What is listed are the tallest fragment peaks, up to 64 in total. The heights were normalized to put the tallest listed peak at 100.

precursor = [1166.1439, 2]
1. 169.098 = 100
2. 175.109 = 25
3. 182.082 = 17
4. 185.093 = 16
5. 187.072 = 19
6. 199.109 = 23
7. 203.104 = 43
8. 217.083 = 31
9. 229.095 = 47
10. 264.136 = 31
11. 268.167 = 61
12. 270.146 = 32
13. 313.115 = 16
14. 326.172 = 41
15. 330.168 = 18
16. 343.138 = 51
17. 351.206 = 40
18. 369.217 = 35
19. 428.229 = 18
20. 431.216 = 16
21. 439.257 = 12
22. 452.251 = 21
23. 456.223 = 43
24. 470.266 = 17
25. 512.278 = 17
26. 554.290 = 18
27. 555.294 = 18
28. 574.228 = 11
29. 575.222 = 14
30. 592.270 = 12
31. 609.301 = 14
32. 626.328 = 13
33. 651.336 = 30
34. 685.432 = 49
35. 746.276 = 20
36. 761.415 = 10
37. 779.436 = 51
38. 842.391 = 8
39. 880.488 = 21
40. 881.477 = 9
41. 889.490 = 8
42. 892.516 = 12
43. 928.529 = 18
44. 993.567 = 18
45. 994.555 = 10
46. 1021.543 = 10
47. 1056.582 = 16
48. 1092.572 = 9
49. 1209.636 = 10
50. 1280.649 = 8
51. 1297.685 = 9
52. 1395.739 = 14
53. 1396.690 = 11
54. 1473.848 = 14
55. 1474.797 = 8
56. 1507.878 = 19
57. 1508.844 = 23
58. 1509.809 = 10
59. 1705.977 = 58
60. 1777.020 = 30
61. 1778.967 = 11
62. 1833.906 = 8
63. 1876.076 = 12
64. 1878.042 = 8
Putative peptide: NNNIVAPTPIQIQGWPIALSGK
Assignment confidence: 90%
Also possible: nothing close
Modifications: none | Elemental formula: C106H171N29O30 | Theoretical neutral mass: 2330.2747 Da | Error: -0.6 ppm | Bonds covered: 9 of 21 | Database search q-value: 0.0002 | Protein match: RNA helicase (PF3D7_1445900, Q8IL13) | Protein positions: 130-151 | Taxon: Plasmodium falciparum | Neutral mass: 2330.273 Da | Order not shown by the fragments: P7-T8, P9-I12, G14-W15, P16-K22
Peak labels:
229.095	b2+
268.167	internal-VAP
270.146	internal-APT
343.138	b3+
369.217	internal-VAPT
428.229	a4+
456.223	b4+
555.294	b5+
609.301	b6-NH3+
626.328	b6+
685.432	y7+
880.488	y17-NH3++
928.529	y9+
1056.582	y10+
1507.878	y14+
1705.977	y16+
1777.020	y17+
1876.076	y18+

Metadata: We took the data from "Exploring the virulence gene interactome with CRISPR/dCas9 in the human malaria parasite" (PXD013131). Sample: Plasmodium falciparum 3D7. Recorded for this sample: strain: 3D7. Enzyme: trypsin. The instrument was Q Exactive HF-X, and the fragmentation method was HCD.